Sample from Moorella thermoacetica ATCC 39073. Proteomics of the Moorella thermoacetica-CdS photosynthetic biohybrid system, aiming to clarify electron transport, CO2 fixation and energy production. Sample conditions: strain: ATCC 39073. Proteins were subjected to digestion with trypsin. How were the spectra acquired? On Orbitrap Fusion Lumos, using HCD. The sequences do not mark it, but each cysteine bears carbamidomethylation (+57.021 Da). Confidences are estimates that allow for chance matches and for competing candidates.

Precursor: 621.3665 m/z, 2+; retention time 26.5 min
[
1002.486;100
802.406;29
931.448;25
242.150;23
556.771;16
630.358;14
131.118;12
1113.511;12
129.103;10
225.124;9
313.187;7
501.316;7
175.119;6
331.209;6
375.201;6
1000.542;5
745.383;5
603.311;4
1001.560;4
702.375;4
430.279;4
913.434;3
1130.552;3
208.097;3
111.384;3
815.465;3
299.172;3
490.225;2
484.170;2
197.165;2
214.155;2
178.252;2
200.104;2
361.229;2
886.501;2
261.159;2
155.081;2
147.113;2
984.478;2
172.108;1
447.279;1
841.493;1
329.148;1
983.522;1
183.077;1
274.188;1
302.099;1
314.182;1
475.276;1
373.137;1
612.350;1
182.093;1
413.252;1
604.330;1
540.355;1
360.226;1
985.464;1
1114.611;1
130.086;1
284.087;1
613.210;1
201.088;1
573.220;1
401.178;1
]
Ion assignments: 147.113 (y1 +K), 261.159 (y3 +GG), 375.201 (y4 +N), 490.225 (y5 +D), 603.311 (y6 +L), 702.375 (y7 +V), 815.465 (y8 +I), 886.501 (y9 +A), 1000.542 (y10 +N), 540.355 (b5), 129.103 (y1-H2O), 130.086 (y1-NH3), 983.522 (y10-NH3), 612.350 (parent-H2O^2+)
Putative peptide: KINAIVLDNGGK [highly likely]
Mods: none
Formula: C54H96N16O17
Share of listed intensity explained: 11%
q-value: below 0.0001
Neutral mass: 1240.718 Da
Further peaks fit a co-eluting peptide: IQAEGDEAVGVR, 2+, precursor 622.32. Ions: 175.119 (y1), 242.150 (b2), 274.188 (y2), 313.187 (b3), 331.209 (y3), 430.279 (y4), 501.316 (y5), 630.358 (y6), 745.383 (y7), 802.406 (y8), 913.434 (b9), 931.448 (y9), 1002.486 (y10), 1130.552 (y11)